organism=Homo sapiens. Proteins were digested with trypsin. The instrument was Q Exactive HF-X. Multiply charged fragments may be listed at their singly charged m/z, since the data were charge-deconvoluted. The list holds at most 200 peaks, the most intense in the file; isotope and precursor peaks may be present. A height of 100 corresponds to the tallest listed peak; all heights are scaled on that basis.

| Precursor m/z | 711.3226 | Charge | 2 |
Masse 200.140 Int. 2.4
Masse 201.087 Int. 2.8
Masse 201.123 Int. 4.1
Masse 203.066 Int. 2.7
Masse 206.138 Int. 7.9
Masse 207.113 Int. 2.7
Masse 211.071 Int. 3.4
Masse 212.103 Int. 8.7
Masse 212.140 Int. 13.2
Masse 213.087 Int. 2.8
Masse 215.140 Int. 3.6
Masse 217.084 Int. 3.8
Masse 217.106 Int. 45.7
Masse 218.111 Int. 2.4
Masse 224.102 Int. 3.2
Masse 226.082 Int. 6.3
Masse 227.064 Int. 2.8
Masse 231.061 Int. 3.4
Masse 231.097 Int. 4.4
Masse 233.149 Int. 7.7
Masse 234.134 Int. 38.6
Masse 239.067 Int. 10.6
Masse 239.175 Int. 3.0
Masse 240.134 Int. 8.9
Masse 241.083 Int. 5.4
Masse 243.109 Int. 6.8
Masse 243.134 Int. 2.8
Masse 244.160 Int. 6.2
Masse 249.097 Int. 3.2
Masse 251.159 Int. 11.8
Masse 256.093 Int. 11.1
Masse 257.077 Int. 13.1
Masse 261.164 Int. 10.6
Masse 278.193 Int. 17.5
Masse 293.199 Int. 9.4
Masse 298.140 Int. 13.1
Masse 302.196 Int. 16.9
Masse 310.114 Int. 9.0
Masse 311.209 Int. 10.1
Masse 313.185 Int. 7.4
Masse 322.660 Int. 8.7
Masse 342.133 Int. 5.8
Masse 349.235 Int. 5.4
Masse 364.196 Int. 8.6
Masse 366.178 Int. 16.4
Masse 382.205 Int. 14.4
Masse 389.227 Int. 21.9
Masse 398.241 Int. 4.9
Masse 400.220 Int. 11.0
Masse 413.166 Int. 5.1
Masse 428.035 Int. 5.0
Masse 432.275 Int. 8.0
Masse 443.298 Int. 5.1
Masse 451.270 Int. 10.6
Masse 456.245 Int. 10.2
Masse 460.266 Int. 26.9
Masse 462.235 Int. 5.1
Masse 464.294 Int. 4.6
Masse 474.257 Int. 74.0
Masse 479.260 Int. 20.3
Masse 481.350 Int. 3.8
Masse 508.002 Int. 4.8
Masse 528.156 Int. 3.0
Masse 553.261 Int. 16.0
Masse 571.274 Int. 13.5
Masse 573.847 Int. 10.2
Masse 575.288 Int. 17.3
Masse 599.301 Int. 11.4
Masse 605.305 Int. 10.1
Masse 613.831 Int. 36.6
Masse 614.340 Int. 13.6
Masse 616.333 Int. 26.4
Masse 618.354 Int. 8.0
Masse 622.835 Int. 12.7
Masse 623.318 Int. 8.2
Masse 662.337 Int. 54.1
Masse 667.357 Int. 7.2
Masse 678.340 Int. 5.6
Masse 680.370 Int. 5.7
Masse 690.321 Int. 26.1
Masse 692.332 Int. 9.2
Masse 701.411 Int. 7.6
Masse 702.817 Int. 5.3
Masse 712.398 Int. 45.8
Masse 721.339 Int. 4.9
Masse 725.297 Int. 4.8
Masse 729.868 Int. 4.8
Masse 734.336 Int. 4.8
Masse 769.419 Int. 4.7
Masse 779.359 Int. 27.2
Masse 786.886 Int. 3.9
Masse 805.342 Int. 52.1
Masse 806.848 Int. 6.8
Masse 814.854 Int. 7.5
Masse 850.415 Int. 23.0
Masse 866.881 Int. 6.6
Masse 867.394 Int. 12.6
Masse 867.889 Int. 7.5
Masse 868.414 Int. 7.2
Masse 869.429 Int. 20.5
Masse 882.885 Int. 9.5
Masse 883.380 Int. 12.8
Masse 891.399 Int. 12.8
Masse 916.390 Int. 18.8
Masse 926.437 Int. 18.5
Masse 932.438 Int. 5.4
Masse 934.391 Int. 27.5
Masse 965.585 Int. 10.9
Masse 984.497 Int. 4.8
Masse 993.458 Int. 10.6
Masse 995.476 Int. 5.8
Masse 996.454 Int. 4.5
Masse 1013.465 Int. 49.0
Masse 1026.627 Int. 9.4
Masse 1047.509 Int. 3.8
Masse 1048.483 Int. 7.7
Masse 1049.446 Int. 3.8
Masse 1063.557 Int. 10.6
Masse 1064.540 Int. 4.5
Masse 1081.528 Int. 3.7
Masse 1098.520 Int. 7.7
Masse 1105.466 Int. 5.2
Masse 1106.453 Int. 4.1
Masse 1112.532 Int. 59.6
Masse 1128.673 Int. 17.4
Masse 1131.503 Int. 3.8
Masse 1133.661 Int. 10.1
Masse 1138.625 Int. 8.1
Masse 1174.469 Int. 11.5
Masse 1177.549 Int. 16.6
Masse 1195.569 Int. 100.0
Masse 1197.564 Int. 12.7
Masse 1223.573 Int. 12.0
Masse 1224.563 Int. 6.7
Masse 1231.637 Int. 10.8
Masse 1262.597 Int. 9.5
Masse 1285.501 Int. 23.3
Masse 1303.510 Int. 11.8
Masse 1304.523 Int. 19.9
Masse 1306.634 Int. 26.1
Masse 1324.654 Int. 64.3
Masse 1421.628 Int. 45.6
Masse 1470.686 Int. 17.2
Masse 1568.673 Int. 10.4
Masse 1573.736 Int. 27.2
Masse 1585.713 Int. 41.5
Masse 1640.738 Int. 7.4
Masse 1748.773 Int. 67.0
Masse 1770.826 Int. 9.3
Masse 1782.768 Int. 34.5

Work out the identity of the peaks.
474.257: y4, 605.305: y5 +M, 692.332: y6 +S, 779.359: y7 +S, 926.437: y8 +F, 1013.465: y9 +S, 1112.532: y10 +V, 310.114: b2 +KT(ph), 456.245: y4-18, 996.454: y9-17, 1195.569: y11-98, 212.140: b2-98, 311.209: b3-98, 398.241: b4-98, 850.415: b8-98, 1177.549: b11-98, 662.337: p-98^2, 702.817: p-17^2

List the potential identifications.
{"KT(ph)VSFSSMPTEK": "high"}

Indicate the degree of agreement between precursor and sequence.
Calc. m/z 711.3227, error -0.2 ppm.

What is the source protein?
Inactive phospholipase C-like protein 2 (PLCL2, Q9UPR0), residues 120 to 131.

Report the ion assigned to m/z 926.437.
The annotation at m/z 926.437 is y8, which stands for the last 8 residues (FSSMPTEK), charge 1+.